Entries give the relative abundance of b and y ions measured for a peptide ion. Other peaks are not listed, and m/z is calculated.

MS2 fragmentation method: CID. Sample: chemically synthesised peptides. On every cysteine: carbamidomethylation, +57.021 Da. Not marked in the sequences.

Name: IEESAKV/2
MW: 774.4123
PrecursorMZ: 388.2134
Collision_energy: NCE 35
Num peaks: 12
118.086 20 y1
243.134 559 b2
246.181 30 y2
317.218 30 y3
329.674 60 b6^2+
372.177 60 b3
404.250 120 y4
459.209 10 b4
530.246 60 b5
533.293 999 y5
658.341 100 b6
662.336 120 y6

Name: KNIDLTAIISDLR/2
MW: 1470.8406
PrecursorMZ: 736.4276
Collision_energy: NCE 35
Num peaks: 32
243.145 90 b2
288.203 170 y2
343.198 50 b6^2+
356.229 180 b3
403.230 60 y3
444.761 40 y8^2+
471.256 210 b4
490.262 529 y4
491.800 30 b9^2+
501.303 20 y9^2+
535.316 10 b10^2+
558.817 50 y10^2+
584.340 320 b5
592.830 130 b11^2+
603.346 649 y5
615.359 20 y11^2+
649.372 70 b12^2+
672.380 80 y12^2+
685.388 320 b6
716.430 340 y6
756.425 190 b7
787.467 440 y7
869.509 390 b8
888.515 649 y8
982.593 340 b9
1001.599 310 y9
1069.625 70 b10
1116.626 999 y10
1184.652 60 b11
1229.710 100 y11
1297.736 50 b12
1343.753 50 y12

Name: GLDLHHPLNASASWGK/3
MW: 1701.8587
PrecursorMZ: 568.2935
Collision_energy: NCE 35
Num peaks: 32
171.113 30 b2
204.134 20 y2
286.140 100 b3
385.701 50 b7^2+
390.214 30 y3
399.224 20 b4
442.243 420 b8^2+
467.243 30 y9^2+
477.246 60 y4
499.264 290 b9^2+
515.769 470 y10^2+
534.783 260 b10^2+
536.283 100 b5
548.283 100 y5
578.299 30 b11^2+
584.299 130 y11^2+
613.817 20 b12^2+
635.315 220 y6
652.828 340 y12^2+
657.333 50 b13^2+
673.342 340 b6
706.352 170 y7
709.370 260 y13^2+
750.373 30 b14^2+
766.884 999 y14^2+
770.394 70 b7
778.884 30 b15^2+
820.395 480 y8
883.478 20 b8
933.479 40 y9
1030.532 160 y10
1167.591 40 y11

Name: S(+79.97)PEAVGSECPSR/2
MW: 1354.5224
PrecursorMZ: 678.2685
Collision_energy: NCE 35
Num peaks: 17
265.058 20 b2
359.204 100 y3
394.101 40 b3
446.203 10 y8^2+
465.138 90 b4
519.234 120 y4
546.243 180 y10^2+
564.207 130 b5
594.769 90 y11^2+
621.228 999 b6
648.277 80 y5
735.309 90 y6
792.331 599 y7
837.303 30 b8
891.399 190 y8
962.436 120 y9
997.333 40 b9

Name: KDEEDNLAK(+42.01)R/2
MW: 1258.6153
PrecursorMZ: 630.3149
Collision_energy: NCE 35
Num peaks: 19
244.129 100 b2
345.224 170 y2
373.172 80 b3
416.262 330 y3
458.206 30 b8^2+
502.214 60 b4
508.754 10 y8^2+
529.346 230 y4
566.267 20 y9^2+
617.241 529 b5
643.389 919 y5
731.284 30 b6
758.416 420 y6
844.368 90 b7
887.458 370 y7
915.405 110 b8
1016.501 549 y8
1085.511 120 b9
1131.528 999 y9

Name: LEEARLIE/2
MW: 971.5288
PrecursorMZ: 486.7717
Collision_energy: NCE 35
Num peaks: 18
148.060 180 y1
243.134 490 b2
261.145 110 y2
300.161 50 b5^2+
356.703 90 b6^2+
365.708 10 y6^2+
372.177 150 b3
374.229 40 y3
413.245 420 b7^2+
430.230 290 y7^2+
443.214 170 b4
530.330 110 y4
599.315 100 b5
601.367 180 y5
712.399 270 b6
730.409 999 y6
825.483 809 b7
859.452 60 y7

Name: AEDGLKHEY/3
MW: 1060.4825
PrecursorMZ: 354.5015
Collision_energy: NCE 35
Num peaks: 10
182.081 40 y1
201.087 130 b2
307.661 20 b6^2+
311.124 30 y2
316.114 20 b3
373.695 160 y6^2+
376.190 20 b7^2+
431.209 999 y7^2+
440.712 70 b8^2+
495.730 589 y8^2+

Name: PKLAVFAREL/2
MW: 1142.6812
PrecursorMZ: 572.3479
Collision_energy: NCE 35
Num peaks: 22
226.155 280 b2
261.145 10 y2
328.710 10 b6^2+
339.239 240 b3
367.713 10 y6^2+
410.276 160 b4
417.246 80 y3
442.279 80 b8^2+
459.774 10 y8^2+
488.283 200 y4
506.801 350 b9^2+
509.345 300 b5
523.821 300 y9^2+
635.351 669 y5
656.413 130 b6
727.450 80 b7
734.420 500 y6
805.457 729 y7
883.551 70 b8
918.541 999 y8
1012.594 20 b9
1046.636 30 y9

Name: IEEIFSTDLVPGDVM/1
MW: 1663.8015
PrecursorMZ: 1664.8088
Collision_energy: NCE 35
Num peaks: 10
518.228 40 y5
617.296 30 y6
632.329 20 b5
935.436 50 b8
1033.487 20 y10
1048.520 110 b9
1147.588 999 b10
1180.555 10 y11
1416.689 40 b13
1515.758 170 b14

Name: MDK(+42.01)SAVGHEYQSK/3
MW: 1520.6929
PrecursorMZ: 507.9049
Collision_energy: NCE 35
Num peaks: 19
247.075 50 b2
396.188 60 y6^2+
417.180 110 b3
424.698 50 y7^2+
434.703 30 b8^2+
474.233 50 y8^2+
499.224 70 b9^2+
525.267 40 y4
553.267 380 y10^2+
575.249 10 b5
580.756 10 b10^2+
638.320 569 y11^2+
644.785 20 b11^2+
654.309 260 y5
674.318 30 b6
688.301 30 b12^2+
695.833 999 y12^2+
848.390 50 y7
1018.495 10 y9

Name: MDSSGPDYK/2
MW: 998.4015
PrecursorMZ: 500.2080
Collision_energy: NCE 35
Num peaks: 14
247.075 430 b2
310.176 500 y2
334.107 80 b3
377.174 20 y7^2+
421.139 50 b4
425.203 10 y3
478.160 50 b5
522.256 110 y4
579.277 310 y5
666.309 220 y6
690.240 370 b7
753.341 999 y7
853.303 30 b8
868.368 460 y8

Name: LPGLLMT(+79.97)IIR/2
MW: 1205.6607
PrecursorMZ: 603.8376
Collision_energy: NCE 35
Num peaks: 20
175.119 40 y1
211.144 30 b2
268.166 120 b3
288.203 100 y2
357.174 10 y5^2+
381.250 150 b4
401.287 130 y3
413.716 70 y6^2+
470.258 10 y7^2+
494.334 110 b5
498.769 619 y8^2+
547.296 999 y9^2+
582.301 130 y4
625.374 60 b6
713.342 180 y5
806.388 30 b7
826.426 250 y6
939.510 30 y7
996.531 120 y8
1032.556 80 b9